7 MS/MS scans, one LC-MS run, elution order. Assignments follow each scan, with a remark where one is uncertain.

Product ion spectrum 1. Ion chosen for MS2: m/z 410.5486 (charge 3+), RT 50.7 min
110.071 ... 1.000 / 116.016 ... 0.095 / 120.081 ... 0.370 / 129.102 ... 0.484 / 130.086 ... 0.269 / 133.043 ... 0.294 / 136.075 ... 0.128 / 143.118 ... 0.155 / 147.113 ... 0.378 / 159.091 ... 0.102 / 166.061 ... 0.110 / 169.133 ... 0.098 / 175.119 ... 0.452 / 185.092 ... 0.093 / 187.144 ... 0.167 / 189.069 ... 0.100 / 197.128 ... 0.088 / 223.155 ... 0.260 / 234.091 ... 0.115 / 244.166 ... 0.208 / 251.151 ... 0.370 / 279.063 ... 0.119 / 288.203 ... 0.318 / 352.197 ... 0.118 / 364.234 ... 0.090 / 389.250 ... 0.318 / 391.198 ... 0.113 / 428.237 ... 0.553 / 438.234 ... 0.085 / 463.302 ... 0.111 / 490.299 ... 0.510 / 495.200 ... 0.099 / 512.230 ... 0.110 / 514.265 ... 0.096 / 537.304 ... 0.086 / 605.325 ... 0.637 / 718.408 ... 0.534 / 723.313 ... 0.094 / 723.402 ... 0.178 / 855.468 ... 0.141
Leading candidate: C[+57.0215]TLHLDTTIR
Assignment confidence: very strong, 99%
Next best: none found
PTMs: carbamidomethylation on C1; Monoisotopic mass: 1228.6234 Da; Cleavages seen: 7 of 9; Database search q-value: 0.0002
Interpreted peaks:
110.071 ... 1.000 (immonium H) / 116.016 ... 0.095 (?) / 120.081 ... 0.370 (?) / 129.102 ... 0.484 (?) / 130.086 ... 0.269 (?) / 133.043 ... 0.294 (a1) / 136.075 ... 0.128 (?) / 143.118 ... 0.155 (?) / 147.113 ... 0.378 (?) / 159.091 ... 0.102 (?) / 166.061 ... 0.110 (?) / 169.133 ... 0.098 (?) / 175.119 ... 0.452 (y1) / 185.092 ... 0.093 (?) / 187.144 ... 0.167 (?) / 189.069 ... 0.100 (?) / 197.128 ... 0.088 (?) / 223.155 ... 0.260 (LH-CO internal) / 234.091 ... 0.115 (a2) / 244.166 ... 0.208 (?) / 251.151 ... 0.370 (LH internal) / 279.063 ... 0.119 (?) / 288.203 ... 0.318 (y2) / 352.197 ... 0.118 (TLH internal) / 364.234 ... 0.090 (LHL internal) / 389.250 ... 0.318 (y3) / 391.198 ... 0.113 (?) / 428.237 ... 0.553 (y7 2+) / 438.234 ... 0.085 (?) / 463.302 ... 0.111 (?) / 490.299 ... 0.510 (y4) / 495.200 ... 0.099 (?) / 512.230 ... 0.110 (b4) / 514.265 ... 0.096 (?) / 537.304 ... 0.086 (?) / 605.325 ... 0.637 (y5) / 718.408 ... 0.534 (y6) / 723.313 ... 0.094 (?) / 723.402 ... 0.178 (?) / 855.468 ... 0.141 (y7)

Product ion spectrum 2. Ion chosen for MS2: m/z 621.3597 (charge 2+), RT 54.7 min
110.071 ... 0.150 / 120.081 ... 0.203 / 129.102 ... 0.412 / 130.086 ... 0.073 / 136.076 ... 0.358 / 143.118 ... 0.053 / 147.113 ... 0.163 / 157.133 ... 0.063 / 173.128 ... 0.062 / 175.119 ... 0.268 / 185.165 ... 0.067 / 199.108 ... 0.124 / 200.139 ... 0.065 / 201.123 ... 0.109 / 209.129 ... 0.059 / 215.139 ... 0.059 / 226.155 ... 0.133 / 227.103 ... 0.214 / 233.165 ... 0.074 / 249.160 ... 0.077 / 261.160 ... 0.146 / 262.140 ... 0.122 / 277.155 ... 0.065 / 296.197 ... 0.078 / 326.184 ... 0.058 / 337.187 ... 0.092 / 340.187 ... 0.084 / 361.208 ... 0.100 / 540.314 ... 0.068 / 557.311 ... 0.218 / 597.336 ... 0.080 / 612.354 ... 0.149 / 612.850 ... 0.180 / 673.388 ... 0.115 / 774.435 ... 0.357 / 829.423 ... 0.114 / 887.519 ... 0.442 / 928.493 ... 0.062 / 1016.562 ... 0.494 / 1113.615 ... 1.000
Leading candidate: KPELTE[+14.0157]ELIR
Assignment confidence: weak, 45%
Next best: KPELTEE[+14.0157]LIR (weak, 45%)
The site of the modification is ambiguous.
Interpreted peaks (top candidate):
110.071 ... 0.150 (?) / 120.081 ... 0.203 (?) / 129.102 ... 0.412 (?) / 130.086 ... 0.073 (?) / 136.076 ... 0.358 (?) / 143.118 ... 0.053 (?) / 147.113 ... 0.163 (?) / 157.133 ... 0.063 (?) / 173.128 ... 0.062 (?) / 175.119 ... 0.268 (y1) / 185.165 ... 0.067 (?) / 199.108 ... 0.124 (PE-CO internal) / 200.139 ... 0.065 (?) / 201.123 ... 0.109 (?) / 209.129 ... 0.059 (b2-NH3) / 215.139 ... 0.059 (LT internal) / 226.155 ... 0.133 (b2) / 227.103 ... 0.214 (PE internal) / 233.165 ... 0.074 (?) / 249.160 ... 0.077 (?) / 261.160 ... 0.146 (?) / 262.140 ... 0.122 (?) / 277.155 ... 0.065 (?) / 296.197 ... 0.078 (?) / 326.184 ... 0.058 (?) / 337.187 ... 0.092 (b3-H2O) / 340.187 ... 0.084 (PEL internal) / 361.208 ... 0.100 (?) / 540.314 ... 0.068 (?) / 557.311 ... 0.218 (y9 2+) / 597.336 ... 0.080 (?) / 612.354 ... 0.149 (p-H2O 2+) / 612.850 ... 0.180 (p-NH3 2+) / 673.388 ... 0.115 (y5) / 774.435 ... 0.357 (y6) / 829.423 ... 0.114 (?) / 887.519 ... 0.442 (y7) / 928.493 ... 0.062 (?) / 1016.562 ... 0.494 (y8) / 1113.615 ... 1.000 (y9)

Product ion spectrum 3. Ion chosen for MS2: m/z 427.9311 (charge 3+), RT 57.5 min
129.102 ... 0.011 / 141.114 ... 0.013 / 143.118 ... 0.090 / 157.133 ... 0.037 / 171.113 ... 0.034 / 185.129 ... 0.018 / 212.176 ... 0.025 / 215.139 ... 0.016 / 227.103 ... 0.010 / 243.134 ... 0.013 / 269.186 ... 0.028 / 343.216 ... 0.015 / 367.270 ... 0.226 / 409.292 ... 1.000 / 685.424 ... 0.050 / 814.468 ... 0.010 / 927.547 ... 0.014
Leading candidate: GLAILEPEIAKK
Assignment confidence: strong, 90%
Next best: none found
PTMs: none; Monoisotopic mass: 1280.7704 Da; Cleavages seen: 4 of 11; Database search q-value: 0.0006
Interpreted peaks:
129.102 ... 0.011 (y1-H2O) / 141.114 ... 0.013 (?) / 143.118 ... 0.090 (a2) / 157.133 ... 0.037 (?) / 171.113 ... 0.034 (b2) / 185.129 ... 0.018 (?) / 212.176 ... 0.025 (?) / 215.139 ... 0.016 (?) / 227.103 ... 0.010 (?) / 243.134 ... 0.013 (?) / 269.186 ... 0.028 (?) / 343.216 ... 0.015 (y6 2+) / 367.270 ... 0.226 (?) / 409.292 ... 1.000 (?) / 685.424 ... 0.050 (y6) / 814.468 ... 0.010 (y7) / 927.547 ... 0.014 (y8)

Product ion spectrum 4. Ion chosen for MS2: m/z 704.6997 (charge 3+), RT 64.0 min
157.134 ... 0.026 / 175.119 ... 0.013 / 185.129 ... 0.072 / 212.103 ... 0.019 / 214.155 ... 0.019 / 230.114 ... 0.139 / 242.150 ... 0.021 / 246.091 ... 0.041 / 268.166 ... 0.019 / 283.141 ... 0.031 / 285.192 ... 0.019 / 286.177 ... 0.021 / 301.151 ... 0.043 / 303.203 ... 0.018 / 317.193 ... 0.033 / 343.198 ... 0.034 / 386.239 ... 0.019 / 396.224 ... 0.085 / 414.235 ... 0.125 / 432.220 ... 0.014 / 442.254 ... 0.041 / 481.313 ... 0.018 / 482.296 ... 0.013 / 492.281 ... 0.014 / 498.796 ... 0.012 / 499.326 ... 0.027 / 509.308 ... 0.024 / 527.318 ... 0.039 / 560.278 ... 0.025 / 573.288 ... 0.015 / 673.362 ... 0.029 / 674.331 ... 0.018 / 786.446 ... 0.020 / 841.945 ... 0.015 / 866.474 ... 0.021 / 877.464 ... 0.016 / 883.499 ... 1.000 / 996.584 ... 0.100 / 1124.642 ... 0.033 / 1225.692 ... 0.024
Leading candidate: MNLAGMIDHTLLKPEATEK
Assignment confidence: weak, 60%
Next best: other (weak, 40%)
Interpreted peaks:
157.134 ... 0.026 (?) / 175.119 ... 0.013 (?) / 185.129 ... 0.072 (?) / 212.103 ... 0.019 (?) / 214.155 ... 0.019 (?) / 230.114 ... 0.139 (?) / 242.150 ... 0.021 (?) / 246.091 ... 0.041 (b2) / 268.166 ... 0.019 (?) / 283.141 ... 0.031 (?) / 285.192 ... 0.019 (?) / 286.177 ... 0.021 (?) / 301.151 ... 0.043 (?) / 303.203 ... 0.018 (?) / 317.193 ... 0.033 (?) / 343.198 ... 0.034 (?) / 386.239 ... 0.019 (?) / 396.224 ... 0.085 (?) / 414.235 ... 0.125 (?) / 432.220 ... 0.014 (?) / 442.254 ... 0.041 (?) / 481.313 ... 0.018 (?) / 482.296 ... 0.013 (?) / 492.281 ... 0.014 (?) / 498.796 ... 0.012 (?) / 499.326 ... 0.027 (?) / 509.308 ... 0.024 (?) / 527.318 ... 0.039 (?) / 560.278 ... 0.025 (?) / 573.288 ... 0.015 (?) / 673.362 ... 0.029 (?) / 674.331 ... 0.018 (y6) / 786.446 ... 0.020 (?) / 841.945 ... 0.015 (y15 2+) / 866.474 ... 0.021 (?) / 877.464 ... 0.016 (y16 2+) / 883.499 ... 1.000 (?) / 996.584 ... 0.100 (?) / 1124.642 ... 0.033 (?) / 1225.692 ... 0.024 (?)

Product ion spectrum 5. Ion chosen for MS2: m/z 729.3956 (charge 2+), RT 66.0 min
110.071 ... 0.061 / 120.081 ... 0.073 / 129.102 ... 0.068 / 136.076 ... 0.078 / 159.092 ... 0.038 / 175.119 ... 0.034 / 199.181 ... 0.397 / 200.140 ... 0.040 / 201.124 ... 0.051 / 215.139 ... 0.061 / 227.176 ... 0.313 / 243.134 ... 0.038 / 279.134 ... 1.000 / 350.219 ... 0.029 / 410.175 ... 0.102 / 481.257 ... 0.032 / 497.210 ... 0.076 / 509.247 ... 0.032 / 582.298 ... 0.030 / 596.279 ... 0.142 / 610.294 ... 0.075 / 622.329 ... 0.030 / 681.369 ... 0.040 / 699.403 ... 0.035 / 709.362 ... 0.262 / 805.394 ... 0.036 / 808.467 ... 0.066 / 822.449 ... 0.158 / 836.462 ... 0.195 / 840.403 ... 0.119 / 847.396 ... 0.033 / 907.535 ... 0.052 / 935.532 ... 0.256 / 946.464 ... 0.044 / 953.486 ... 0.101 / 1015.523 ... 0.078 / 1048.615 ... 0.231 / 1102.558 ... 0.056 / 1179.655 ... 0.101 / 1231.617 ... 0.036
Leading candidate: LLISSNAHVIMPY
Assignment confidence: very strong, 99%
Next best: none found
PTMs: none; Monoisotopic mass: 1456.7748 Da; Cleavages seen: 6 of 12; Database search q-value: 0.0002
Interpreted peaks:
110.071 ... 0.061 (immonium H) / 120.081 ... 0.073 (?) / 129.102 ... 0.068 (?) / 136.076 ... 0.078 (immonium Y) / 159.092 ... 0.038 (?) / 175.119 ... 0.034 (?) / 199.181 ... 0.397 (a2) / 200.140 ... 0.040 (?) / 201.124 ... 0.051 (IS internal) / 215.139 ... 0.061 (?) / 227.176 ... 0.313 (b2) / 243.134 ... 0.038 (?) / 279.134 ... 1.000 (y2) / 350.219 ... 0.029 (HVI internal) / 410.175 ... 0.102 (y3) / 481.257 ... 0.032 (HVIM internal) / 497.210 ... 0.076 (?) / 509.247 ... 0.032 (?) / 582.298 ... 0.030 (?) / 596.279 ... 0.142 (?) / 610.294 ... 0.075 (?) / 622.329 ... 0.030 (y5) / 681.369 ... 0.040 (?) / 699.403 ... 0.035 (b7) / 709.362 ... 0.262 (?) / 805.394 ... 0.036 (?) / 808.467 ... 0.066 (a8) / 822.449 ... 0.158 (?) / 836.462 ... 0.195 (b8) / 840.403 ... 0.119 (?) / 847.396 ... 0.033 (?) / 907.535 ... 0.052 (a9) / 935.532 ... 0.256 (b9) / 946.464 ... 0.044 (?) / 953.486 ... 0.101 (?) / 1015.523 ... 0.078 (?) / 1048.615 ... 0.231 (b10) / 1102.558 ... 0.056 (?) / 1179.655 ... 0.101 (b11) / 1231.617 ... 0.036 (y11)

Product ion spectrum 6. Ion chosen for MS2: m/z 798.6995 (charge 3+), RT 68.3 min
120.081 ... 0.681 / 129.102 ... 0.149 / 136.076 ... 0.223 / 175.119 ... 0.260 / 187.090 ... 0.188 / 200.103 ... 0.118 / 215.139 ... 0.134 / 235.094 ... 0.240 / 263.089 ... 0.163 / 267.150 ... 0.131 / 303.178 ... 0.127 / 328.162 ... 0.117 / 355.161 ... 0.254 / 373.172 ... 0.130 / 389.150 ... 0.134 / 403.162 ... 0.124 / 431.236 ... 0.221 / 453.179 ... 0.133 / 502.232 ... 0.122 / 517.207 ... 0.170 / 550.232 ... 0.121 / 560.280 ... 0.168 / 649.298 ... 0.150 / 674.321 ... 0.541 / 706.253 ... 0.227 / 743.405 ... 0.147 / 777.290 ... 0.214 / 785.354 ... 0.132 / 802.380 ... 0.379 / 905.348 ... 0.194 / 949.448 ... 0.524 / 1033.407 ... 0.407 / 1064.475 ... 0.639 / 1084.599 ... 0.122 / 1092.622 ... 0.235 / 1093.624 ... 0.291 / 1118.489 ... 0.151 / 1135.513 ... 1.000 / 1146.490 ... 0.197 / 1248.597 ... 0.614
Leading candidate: MMADEQAQQIIADFQNEQQR
Assignment confidence: very strong, 99%
Next best: none found
PTMs: none; Monoisotopic mass: 2393.0740 Da; Cleavages seen: 15 of 19; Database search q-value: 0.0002
Interpreted peaks:
120.081 ... 0.681 (immonium F) / 129.102 ... 0.149 (?) / 136.076 ... 0.223 (?) / 175.119 ... 0.260 (y1) / 187.090 ... 0.188 (?) / 200.103 ... 0.118 (QA internal) / 215.139 ... 0.134 (?) / 235.094 ... 0.240 (a2) / 263.089 ... 0.163 (b2) / 267.150 ... 0.131 (?) / 303.178 ... 0.127 (y2) / 328.162 ... 0.117 (QAQ internal) / 355.161 ... 0.254 (?) / 373.172 ... 0.130 (?) / 389.150 ... 0.134 (?) / 403.162 ... 0.124 (?) / 431.236 ... 0.221 (y3) / 453.179 ... 0.133 (?) / 502.232 ... 0.122 (?) / 517.207 ... 0.170 (?) / 550.232 ... 0.121 (?) / 560.280 ... 0.168 (y4) / 649.298 ... 0.150 (?) / 674.321 ... 0.541 (y5) / 706.253 ... 0.227 (b6) / 743.405 ... 0.147 (?) / 777.290 ... 0.214 (b7) / 785.354 ... 0.132 (y6-NH3) / 802.380 ... 0.379 (y6) / 905.348 ... 0.194 (b8) / 949.448 ... 0.524 (y7) / 1033.407 ... 0.407 (b9) / 1064.475 ... 0.639 (y8) / 1084.599 ... 0.122 (?) / 1092.622 ... 0.235 (?) / 1093.624 ... 0.291 (?) / 1118.489 ... 0.151 (y9-NH3) / 1135.513 ... 1.000 (y9) / 1146.490 ... 0.197 (b10) / 1248.597 ... 0.614 (y10)

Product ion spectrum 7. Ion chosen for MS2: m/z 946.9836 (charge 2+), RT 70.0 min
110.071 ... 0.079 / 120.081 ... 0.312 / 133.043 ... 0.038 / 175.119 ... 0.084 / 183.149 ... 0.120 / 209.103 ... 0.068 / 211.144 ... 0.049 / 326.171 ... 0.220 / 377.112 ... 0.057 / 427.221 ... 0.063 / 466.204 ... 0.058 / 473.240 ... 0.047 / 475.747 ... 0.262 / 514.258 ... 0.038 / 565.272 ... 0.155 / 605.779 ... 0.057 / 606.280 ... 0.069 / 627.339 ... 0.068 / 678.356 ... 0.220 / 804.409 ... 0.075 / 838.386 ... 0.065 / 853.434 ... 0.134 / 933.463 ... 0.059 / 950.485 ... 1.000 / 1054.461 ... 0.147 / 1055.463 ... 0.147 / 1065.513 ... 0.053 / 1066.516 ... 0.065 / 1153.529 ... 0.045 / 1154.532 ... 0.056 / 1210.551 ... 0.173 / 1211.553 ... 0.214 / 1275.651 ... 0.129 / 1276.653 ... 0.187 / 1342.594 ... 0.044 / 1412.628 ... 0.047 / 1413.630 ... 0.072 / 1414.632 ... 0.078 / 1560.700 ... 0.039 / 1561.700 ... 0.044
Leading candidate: SLQQGYAELVGLADDSVK
Assignment confidence: weak, 60%
Next best: other (weak, 40%)
Interpreted peaks:
110.071 ... 0.079 (?) / 120.081 ... 0.312 (?) / 133.043 ... 0.038 (?) / 175.119 ... 0.084 (?) / 183.149 ... 0.120 (?) / 209.103 ... 0.068 (?) / 211.144 ... 0.049 (?) / 326.171 ... 0.220 (?) / 377.112 ... 0.057 (?) / 427.221 ... 0.063 (?) / 466.204 ... 0.058 (?) / 473.240 ... 0.047 (?) / 475.747 ... 0.262 (?) / 514.258 ... 0.038 (b5) / 565.272 ... 0.155 (?) / 605.779 ... 0.057 (?) / 606.280 ... 0.069 (?) / 627.339 ... 0.068 (?) / 678.356 ... 0.220 (?) / 804.409 ... 0.075 (y8) / 838.386 ... 0.065 (?) / 853.434 ... 0.134 (?) / 933.463 ... 0.059 (?) / 950.485 ... 1.000 (?) / 1054.461 ... 0.147 (?) / 1055.463 ... 0.147 (?) / 1065.513 ... 0.053 (?) / 1066.516 ... 0.065 (?) / 1153.529 ... 0.045 (?) / 1154.532 ... 0.056 (?) / 1210.551 ... 0.173 (?) / 1211.553 ... 0.214 (?) / 1275.651 ... 0.129 (?) / 1276.653 ... 0.187 (?) / 1342.594 ... 0.044 (?) / 1412.628 ... 0.047 (?) / 1413.630 ... 0.072 (?) / 1414.632 ... 0.078 (?) / 1560.700 ... 0.039 (?) / 1561.700 ... 0.044 (?)

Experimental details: Proteins were proteolysed with trypsin. Fragmentation was carried out by HCD, with Orbitrap Exploris 480 as the instrument.